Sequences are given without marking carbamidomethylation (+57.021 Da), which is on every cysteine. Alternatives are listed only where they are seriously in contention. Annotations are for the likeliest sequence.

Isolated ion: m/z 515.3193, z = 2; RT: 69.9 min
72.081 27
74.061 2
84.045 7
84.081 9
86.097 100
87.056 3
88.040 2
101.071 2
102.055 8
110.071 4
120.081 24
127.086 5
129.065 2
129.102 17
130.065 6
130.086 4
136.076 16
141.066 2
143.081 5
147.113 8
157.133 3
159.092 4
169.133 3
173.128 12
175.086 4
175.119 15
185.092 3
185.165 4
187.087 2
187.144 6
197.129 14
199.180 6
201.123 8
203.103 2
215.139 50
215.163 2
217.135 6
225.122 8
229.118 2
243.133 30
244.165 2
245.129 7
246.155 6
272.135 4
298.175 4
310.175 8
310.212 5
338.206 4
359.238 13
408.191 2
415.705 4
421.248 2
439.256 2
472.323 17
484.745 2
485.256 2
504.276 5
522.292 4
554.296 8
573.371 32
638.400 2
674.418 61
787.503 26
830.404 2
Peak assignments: 175.119 = y1+; 246.155 = y2+; 359.238 = y3+; 472.323 = y4+; 573.371 = y5+; 674.418 = y6+; 787.503 = y7+; 243.133 = b2+; 225.122 = b2-H2O+; 338.206 = b3-H2O+; 439.256 = b4-H2O+; 102.055 = a1+; 215.139 = a2+; 185.092 = int. TT-H2O; 203.103 = int. TT; 74.061 = imm. T; 84.045 = imm. E-H2O; 86.097 = imm. L/I
Leading candidate: ELITTILAR (very strong)
Modifications: none | Calculated mass: 1028.6230 Da | Bonds covered: 7 of 8 | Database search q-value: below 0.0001 | Residues whose order the peaks leave open: E1-L2

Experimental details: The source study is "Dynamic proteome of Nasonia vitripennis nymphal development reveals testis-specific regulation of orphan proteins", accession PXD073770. Species sampled: Nasonia vitripennis. Protein cleavage by trypsin. The instrument was Q Exactive HF.